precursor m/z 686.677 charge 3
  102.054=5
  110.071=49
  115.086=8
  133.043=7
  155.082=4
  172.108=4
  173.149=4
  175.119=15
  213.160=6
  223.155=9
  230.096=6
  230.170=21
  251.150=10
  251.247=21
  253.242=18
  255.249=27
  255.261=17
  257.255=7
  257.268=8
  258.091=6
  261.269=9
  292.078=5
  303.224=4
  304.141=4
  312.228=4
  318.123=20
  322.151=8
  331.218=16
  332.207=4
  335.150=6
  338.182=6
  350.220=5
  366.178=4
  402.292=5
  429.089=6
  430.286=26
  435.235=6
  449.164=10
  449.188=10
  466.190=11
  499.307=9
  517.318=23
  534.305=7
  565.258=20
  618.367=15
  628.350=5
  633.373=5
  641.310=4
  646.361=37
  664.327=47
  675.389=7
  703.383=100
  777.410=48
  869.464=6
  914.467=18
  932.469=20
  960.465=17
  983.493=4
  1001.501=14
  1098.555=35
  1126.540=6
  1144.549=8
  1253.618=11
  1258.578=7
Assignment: (tmt)-TVSEGPC(cam)PSHLVVMC(cam)R (confidence 0.99)
Modified residues: a TMT 6/10/11-plex tag on the N-terminus, carbamidomethylation on C7 and carbamidomethylation on C15 | Formula: C83[13C]4H145N24[15N]O26S3 | Monoisotopic mass: 2057.0059 Da | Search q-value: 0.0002
Peak identities: b(5) 703.383; Imm-H 110.071; y(6) 777.410; y(5) 664.327; b(4) 646.361; y(9) 1098.555; b(2) 430.286; b(3) 517.318; cleaved tag 230.170; y(2)-NH3 318.123; y(4) 565.258; a(7) 932.469; y(7) 914.467; b(7) 960.465; b(1) 331.218; a(4) 618.367; y(1) 175.119; y(8) 1001.501; y(3) 466.190; y(3)-NH3 449.164; internal HL 251.150; b(3)-H2O 499.307; internal HL-CO 223.155; internal PSH 322.151; b(9) 1144.549; y(10) 1258.578; a(5) 675.389; Imm-C(cam) 133.043; internal PSHLV 534.305; y(2) 335.150; internal SHL 338.182; internal PC(cam) 258.091; internal PSHL 435.235; internal PC(cam)-CO 230.096; internal LV 213.160; b(9)-H2O 1126.540; b(4)-H2O 628.350; internal HLV 350.220; Imm-E 102.054; a(2) 402.292; internal MC(cam) 292.078; internal PSHLVV 633.373; internal PSH-H2O 304.141; a(1) 303.224; internal GP 155.082; b(10)++ 641.310; y(8)-H2O 983.493; internal LVV 312.228

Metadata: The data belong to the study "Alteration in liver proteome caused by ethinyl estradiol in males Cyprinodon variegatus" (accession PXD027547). Sample source (organism): Cyprinodon variegatus. Conditions of this sample: run type: fraction series; material: liver; sex: male; TMT mix: 5 ethinyl estradiol 100 ng/L pools and 5 solvent control (DMSO) pools; time: 7 days exposure. Peptides were generated by digestion with trypsin. Spectra were acquired on LTQ Orbitrap Elite.